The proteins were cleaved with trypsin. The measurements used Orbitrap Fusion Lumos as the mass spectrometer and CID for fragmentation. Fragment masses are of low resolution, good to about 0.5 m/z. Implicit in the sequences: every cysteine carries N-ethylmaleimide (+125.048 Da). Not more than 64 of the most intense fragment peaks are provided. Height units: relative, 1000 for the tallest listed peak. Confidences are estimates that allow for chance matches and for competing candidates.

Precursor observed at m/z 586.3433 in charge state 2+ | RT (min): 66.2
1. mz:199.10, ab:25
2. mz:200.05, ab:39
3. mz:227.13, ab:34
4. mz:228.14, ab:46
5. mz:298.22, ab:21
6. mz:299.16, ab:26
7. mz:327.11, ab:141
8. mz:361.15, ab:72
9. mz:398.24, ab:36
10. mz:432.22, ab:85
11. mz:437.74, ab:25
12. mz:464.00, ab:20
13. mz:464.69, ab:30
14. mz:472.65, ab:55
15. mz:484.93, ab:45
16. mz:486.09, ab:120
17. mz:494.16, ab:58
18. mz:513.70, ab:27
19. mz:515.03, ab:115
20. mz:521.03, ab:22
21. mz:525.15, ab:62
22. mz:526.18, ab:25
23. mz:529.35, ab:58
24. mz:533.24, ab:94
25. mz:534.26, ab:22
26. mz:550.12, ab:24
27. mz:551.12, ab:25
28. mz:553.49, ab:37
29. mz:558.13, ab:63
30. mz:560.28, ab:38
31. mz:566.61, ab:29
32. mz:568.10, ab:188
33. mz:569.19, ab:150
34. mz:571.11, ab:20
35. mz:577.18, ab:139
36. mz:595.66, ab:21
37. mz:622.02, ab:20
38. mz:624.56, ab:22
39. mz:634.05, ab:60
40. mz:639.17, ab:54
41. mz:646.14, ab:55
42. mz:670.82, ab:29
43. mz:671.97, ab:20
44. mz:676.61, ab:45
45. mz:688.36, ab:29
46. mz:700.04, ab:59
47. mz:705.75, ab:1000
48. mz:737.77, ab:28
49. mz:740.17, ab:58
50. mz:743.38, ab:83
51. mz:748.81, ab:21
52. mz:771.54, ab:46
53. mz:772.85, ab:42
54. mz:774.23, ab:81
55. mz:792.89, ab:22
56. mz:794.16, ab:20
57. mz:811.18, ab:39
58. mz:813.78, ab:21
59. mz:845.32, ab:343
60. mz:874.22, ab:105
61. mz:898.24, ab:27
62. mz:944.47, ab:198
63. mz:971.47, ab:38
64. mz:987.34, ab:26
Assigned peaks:
845.32,y8
944.47,y9
327.11,b3
577.18,precursor-H2O^2
533.24,y5
432.22,y4
774.23,y7
361.15,y3
740.17,b7
646.14,y6
639.17,b6
228.14,b2
200.05,a2
398.24,b4
898.24,b9
299.16,a3
534.26,y5 isotope
Candidate sequences: {"NLVAQLTASVR": 0.99}
Molecular formula: C50H90N16O16; Calculated monoisotopic mass: 1170.6721 Da; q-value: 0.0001